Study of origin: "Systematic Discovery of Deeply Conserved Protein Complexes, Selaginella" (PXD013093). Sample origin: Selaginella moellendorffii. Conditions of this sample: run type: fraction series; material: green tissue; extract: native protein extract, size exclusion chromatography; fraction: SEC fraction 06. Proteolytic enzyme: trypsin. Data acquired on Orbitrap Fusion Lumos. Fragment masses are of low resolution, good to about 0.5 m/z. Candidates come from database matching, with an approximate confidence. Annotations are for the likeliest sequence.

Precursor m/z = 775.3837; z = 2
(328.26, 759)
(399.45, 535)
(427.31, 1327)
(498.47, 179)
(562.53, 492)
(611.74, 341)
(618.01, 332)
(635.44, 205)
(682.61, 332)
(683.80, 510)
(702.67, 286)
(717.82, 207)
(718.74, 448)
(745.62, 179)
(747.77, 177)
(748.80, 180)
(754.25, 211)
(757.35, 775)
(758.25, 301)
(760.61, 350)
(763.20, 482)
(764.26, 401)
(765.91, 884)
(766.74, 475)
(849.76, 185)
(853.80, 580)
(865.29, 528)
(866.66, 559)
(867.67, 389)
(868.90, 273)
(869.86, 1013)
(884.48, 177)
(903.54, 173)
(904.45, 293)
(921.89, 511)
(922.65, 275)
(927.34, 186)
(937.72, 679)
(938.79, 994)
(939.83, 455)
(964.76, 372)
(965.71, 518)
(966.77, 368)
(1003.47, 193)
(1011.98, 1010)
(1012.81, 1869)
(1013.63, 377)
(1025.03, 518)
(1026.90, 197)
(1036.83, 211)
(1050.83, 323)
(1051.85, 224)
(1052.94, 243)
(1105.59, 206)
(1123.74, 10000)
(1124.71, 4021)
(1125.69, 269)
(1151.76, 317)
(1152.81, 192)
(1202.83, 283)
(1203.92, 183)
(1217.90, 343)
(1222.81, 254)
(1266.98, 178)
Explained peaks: 1123.74 (y10), 1124.71 (y10 iso1), 427.31 (b4), 765.91 (p-18^2), 328.26 (b3), 399.45 (a4), 1202.83 (b11), 1105.59 (y10-18), 635.44 (y6), 1203.92 (b11 iso1)
Sequence: VDLVPDFEMGVSNK - 0.90
PTMs: none | Calculated mass: 1548.7494 Da | Mass error: +2.2 ppm | Matched intensity: 46% | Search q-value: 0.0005 | Precursor neutral mass: 1548.753 Da